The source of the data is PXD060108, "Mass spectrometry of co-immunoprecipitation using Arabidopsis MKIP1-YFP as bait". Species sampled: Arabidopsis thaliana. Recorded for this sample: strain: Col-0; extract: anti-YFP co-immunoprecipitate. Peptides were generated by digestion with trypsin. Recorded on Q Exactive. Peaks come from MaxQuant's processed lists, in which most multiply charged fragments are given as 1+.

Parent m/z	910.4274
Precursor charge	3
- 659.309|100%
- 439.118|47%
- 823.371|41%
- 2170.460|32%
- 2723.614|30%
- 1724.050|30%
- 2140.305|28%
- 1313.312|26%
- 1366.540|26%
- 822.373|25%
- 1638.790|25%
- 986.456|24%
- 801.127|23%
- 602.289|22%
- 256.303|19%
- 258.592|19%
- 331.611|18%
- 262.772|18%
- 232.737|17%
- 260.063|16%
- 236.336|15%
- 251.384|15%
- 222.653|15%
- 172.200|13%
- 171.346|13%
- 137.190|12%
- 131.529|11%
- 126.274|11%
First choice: FSLLPNQQAADEEISTYYGPGDASR (possible)
Peaks accounted for: {"y(6)+": 602.29, "y(7)+": 659.31, "y(8)+": 822.37}